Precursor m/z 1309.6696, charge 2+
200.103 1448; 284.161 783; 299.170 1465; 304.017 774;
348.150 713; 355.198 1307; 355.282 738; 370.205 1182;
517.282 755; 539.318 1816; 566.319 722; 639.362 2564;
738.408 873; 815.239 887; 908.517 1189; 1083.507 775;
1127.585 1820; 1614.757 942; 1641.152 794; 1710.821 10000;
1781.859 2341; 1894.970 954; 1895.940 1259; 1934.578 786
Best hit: AQVAPVSALAPGGNSGNPIYDFFLGR
Posterior probability: 90%
Not ruled out: none
Chemical formula: C119H180N32O35 | Monoisotopic mass: 2617.3289 Da | Mass error: -1.6 ppm | Share of listed intensity explained: 70% | Bonds covered: 7 of 25 | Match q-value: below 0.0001 | Protein match: Delta(14)-sterol reductase TM7SF2 (TM7SF2, O76062) | Position in protein: 152-177 | Protein's organism: Homo sapiens | Precursor neutral mass: 2617.325 Da | Order not fixed by the main ion series: A1-Q2, P5-L9, P11-N17, P18-D21, F22-R26
Peak labels:
200.103 1448 [b2]; 284.161 783 [internal PVS]; 299.170 1465 [b3]; 304.017 774 [unknown];
348.150 713 [unknown]; 355.198 1307 [internal APVS]; 355.282 738 [unknown]; 370.205 1182 [b4];
517.282 755 [unknown]; 539.318 1816 [internal PVSALA]; 566.319 722 [unknown]; 639.362 2564 [y5];
738.408 873 [unknown]; 815.239 887 [unknown]; 908.517 1189 [b10]; 1083.507 775 [unknown];
1127.585 1820 [y9]; 1614.757 942 [unknown]; 1641.152 794 [unknown]; 1710.821 10000 [y16];
1781.859 2341 [y17]; 1894.970 954 [unknown]; 1895.940 1259 [unknown]; 1934.578 786 [unknown]

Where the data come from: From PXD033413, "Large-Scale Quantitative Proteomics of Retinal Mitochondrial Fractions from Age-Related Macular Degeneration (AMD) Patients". The biological material was derived from Homo sapiens. Recorded for this sample: material: retinal pigment epithelium, organelle-enriched fraction; clinical group: no AMD (Minnesota Grading System stage 1). Digestion protease: trypsin. The instrument was Orbitrap Fusion Lumos.